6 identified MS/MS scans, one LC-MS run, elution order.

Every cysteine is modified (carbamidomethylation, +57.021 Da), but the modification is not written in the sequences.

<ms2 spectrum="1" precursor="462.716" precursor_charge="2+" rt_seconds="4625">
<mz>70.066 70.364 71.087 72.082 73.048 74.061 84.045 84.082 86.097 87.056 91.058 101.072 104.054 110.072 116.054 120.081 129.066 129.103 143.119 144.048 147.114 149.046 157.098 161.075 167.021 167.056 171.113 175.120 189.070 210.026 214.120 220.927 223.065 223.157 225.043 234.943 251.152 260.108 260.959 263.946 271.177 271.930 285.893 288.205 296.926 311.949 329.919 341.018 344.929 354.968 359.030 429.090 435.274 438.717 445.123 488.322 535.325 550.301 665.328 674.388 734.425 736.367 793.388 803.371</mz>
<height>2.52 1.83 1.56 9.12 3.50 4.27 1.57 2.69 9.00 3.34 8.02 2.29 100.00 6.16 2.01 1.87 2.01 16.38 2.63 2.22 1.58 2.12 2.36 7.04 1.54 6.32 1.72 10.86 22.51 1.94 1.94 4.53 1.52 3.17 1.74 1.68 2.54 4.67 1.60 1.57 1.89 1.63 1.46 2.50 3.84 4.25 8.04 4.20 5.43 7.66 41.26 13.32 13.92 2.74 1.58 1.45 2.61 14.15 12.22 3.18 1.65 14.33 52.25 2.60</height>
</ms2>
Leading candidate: MGADDFIR
Assignment confidence: 0.99
Modifications: none | Formula: C39H61N11O13S | Calculated monoisotopic mass: 923.4171 Da | Observed mass: 923.417 Da | Order not shown by the fragments: none
Marked peaks:
y1	175.120
y2	288.205
y3	435.274
y4	550.301
y5	665.328
y6	736.367
y7	793.388
b2	189.070
b3	260.108
y2-NH3	271.177
a2	161.075
internal GA-CO	101.072
internal GA	129.066
immonium L/I	86.097
immonium M	104.054
immonium F	120.081

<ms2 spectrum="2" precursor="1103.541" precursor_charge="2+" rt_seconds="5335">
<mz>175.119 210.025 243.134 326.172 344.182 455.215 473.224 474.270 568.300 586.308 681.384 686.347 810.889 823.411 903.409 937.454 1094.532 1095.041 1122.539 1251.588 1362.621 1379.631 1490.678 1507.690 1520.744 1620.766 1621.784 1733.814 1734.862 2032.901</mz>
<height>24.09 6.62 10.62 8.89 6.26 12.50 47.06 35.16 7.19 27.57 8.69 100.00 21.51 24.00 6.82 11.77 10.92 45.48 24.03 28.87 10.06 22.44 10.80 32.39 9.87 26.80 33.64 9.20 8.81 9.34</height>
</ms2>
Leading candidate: ETLEILQQENANHPDLADR
Assignment confidence: 0.99
Modifications: none | Formula: C92H148N28O35 | Calculated monoisotopic mass: 2205.0662 Da | Observed mass: 2205.067 Da | Order not shown by the fragments: E1-L3, N10-A11, P14-D15, L16-D18
Marked peaks:
y1	175.119
y4	474.270
y6	686.347
y7	823.411
y8	937.454
y10	1122.539
y11	1251.588
y12	1379.631
y13	1507.690
y14	1620.766
y14++	810.889
b3	344.182
b4	473.224
b5	586.308
b13	1520.744
y12-NH3	1362.621
y13-NH3	1490.678
b3-H2O	326.172
b4-H2O	455.215
b5-H2O	568.300
b6-H2O	681.384
p-H2O++	1094.532
p-NH3++	1095.041
internal LE	243.134

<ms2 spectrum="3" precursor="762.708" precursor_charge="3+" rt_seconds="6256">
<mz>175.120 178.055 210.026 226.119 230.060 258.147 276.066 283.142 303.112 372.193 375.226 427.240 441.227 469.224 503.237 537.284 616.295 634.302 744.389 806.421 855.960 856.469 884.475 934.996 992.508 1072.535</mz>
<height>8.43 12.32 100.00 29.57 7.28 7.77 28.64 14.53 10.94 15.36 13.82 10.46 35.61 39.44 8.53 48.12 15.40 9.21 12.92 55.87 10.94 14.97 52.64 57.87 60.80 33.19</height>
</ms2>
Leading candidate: AACDTGVATRPITDFTAYVEK
Assignment confidence: 0.90
Modifications: only the fixed ones | Formula: C99H156N26O34S | Calculated monoisotopic mass: 2285.0998 Da | Observed mass: 2285.102 Da | Order not shown by the fragments: A8-Y18, V19-K21
Marked peaks:
y3	375.226
y14++	806.421
y15++	855.960
y16++	884.475
y17++	934.996
y18++	992.508
y19++	1072.535
b3	303.112
y2-H2O	258.147
internal CD	276.066

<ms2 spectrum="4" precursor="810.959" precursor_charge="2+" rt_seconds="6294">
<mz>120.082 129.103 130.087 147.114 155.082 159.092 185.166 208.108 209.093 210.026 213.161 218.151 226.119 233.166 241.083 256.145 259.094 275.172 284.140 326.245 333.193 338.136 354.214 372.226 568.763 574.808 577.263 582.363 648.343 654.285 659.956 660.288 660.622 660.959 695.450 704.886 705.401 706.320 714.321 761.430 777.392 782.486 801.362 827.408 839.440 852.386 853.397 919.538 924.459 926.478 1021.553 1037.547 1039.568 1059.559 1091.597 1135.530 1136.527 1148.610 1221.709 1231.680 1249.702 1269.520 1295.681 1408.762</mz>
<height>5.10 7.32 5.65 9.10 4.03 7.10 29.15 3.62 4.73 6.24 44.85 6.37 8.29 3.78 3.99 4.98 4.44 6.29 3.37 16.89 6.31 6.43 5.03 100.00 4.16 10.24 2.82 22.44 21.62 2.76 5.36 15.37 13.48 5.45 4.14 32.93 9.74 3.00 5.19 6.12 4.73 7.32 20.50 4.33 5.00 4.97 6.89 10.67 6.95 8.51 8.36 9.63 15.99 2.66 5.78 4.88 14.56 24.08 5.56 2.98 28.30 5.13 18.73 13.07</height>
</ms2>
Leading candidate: VILFGGDHSLPIPGAK
Assignment confidence: 0.99
Modifications: none | Formula: C76H121N19O20 | Calculated monoisotopic mass: 1619.9035 Da | Observed mass: 1619.903 Da | Order not shown by the fragments: G6-D7, P11-I12
Marked peaks:
y1	147.114
y2	218.151
y3	275.172
y4	372.226
y6	582.363
y7	695.450
y8	782.486
y9	919.538
y11	1091.597
y12	1148.610
y12++	574.808
y13	1295.681
y13++	648.343
y14	1408.762
y14++	704.886
y15++	761.430
b2	213.161
b3	326.245
b8	839.440
b9	926.478
b10	1039.568
b12	1249.702
y1-H2O	129.103
y1-NH3	130.087
y4-H2O	354.214
b10-H2O	1021.553
b12-H2O	1231.680
a2	185.166
a12	1221.709
internal PG	155.082
internal PGA	226.119
immonium F	120.082

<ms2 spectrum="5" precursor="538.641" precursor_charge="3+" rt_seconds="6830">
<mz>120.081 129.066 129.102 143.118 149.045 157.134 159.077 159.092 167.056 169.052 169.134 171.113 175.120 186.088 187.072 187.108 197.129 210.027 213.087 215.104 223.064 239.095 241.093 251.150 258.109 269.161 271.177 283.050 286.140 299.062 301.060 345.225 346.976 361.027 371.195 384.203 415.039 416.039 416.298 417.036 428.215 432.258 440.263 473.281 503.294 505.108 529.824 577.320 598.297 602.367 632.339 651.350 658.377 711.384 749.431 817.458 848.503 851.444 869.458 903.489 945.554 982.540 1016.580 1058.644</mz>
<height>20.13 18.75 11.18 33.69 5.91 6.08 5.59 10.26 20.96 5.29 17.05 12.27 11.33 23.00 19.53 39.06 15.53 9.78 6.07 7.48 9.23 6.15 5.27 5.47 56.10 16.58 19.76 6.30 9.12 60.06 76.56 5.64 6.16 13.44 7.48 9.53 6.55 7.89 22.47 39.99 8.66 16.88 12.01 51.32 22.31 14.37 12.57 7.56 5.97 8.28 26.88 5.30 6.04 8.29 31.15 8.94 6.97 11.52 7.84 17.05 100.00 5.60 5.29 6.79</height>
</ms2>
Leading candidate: GAGLDAALPVFADLRK
Assignment confidence: 0.99
Modifications: none | Formula: C73H120N20O21 | Calculated monoisotopic mass: 1612.8937 Da | Observed mass: 1612.901 Da | Order not shown by the fragments: G1-A2, D5-A7, A12-D13, L14-K16
Marked peaks:
y3	416.298
y5	602.367
y6	749.431
y7	848.503
y8	945.554
y8++	473.281
y9	1058.644
y9++	529.824
y12++	658.377
b2	129.066
b3	186.088
y1-H2O	129.102
b8-H2O	651.350
internal DAA	258.109
internal GLD	286.140
internal LDAA	371.195
immonium F	120.081

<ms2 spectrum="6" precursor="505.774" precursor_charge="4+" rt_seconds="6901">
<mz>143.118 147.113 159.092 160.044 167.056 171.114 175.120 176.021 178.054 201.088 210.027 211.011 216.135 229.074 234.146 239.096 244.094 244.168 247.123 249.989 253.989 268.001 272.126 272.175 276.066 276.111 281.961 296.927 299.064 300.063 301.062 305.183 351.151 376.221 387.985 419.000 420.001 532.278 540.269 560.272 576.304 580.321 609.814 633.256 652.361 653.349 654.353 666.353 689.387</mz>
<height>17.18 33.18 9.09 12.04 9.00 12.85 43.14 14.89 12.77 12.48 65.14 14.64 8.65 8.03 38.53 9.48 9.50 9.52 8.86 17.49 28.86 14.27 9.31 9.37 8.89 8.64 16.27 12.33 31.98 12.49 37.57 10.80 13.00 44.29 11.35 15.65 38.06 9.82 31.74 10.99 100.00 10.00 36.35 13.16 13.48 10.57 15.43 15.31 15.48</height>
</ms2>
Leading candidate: LGGYKNDKVDQLLAEAASK
Assignment confidence: 0.90
Modifications: none | Formula: C88H146N24O30 | Calculated monoisotopic mass: 2019.0637 Da | Observed mass: 2019.067 Da | Order not shown by the fragments: L1-G2, G3-Q11, A14-E15
Marked peaks:
y1	147.113
y2	234.146
y3	305.183
y4	376.221
y6	576.304
y7	689.387
b2	171.114
b11++	609.814
b12++	666.353
y2-H2O	216.135
a2	143.118
internal AEA	272.126

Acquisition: Peptides were generated by digestion with trypsin. Run on Q Exactive.